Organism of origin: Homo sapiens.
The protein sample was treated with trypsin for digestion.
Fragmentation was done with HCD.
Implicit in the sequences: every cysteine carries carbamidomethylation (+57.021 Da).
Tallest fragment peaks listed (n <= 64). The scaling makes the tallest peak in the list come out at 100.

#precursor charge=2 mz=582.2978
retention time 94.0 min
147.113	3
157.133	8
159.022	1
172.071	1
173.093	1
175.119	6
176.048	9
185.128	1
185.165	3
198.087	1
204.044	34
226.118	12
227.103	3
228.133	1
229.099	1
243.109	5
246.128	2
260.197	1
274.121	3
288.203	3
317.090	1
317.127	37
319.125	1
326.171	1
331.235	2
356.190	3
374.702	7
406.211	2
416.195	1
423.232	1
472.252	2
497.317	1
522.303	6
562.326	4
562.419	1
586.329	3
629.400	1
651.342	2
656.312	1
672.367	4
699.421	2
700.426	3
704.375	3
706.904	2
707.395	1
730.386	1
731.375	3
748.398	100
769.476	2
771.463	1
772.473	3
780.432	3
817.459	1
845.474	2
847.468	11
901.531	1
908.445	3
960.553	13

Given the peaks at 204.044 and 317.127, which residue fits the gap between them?
The gap equals 113.083 and corresponds to leucine or isoleucine (L/I), which has a residue mass of 113.084.

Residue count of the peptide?
The peptide has 9 residues.

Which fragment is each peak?
748.40 (y6) | 317.13 (b2) | 204.04 (b1) | 960.55 (y8) | 847.47 (y7) | 176.05 (a1) | 374.70 (y6 2+) | 522.30 (y4) | 175.12 (y1) | 731.38 (y6-NH3) | 227.10 (int(PE)) | 651.34 (y5) | 406.21 (y3-NH3) | 326.17 (int(VPE)) | 416.20 (b3) | 423.23 (y3) | 730.39 (y6-H2O)

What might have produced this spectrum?
[Carbamyl]-CLVPEVTFR (0.99)

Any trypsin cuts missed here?
Count: 0.

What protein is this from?
Enhancer of mRNA-decapping protein 3 (EDC3, Q96F86), residues 47 to 55.

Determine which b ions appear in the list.
b1, b2 and b3.

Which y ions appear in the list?
y1, y3, y4, y5, y6, y7 and y8.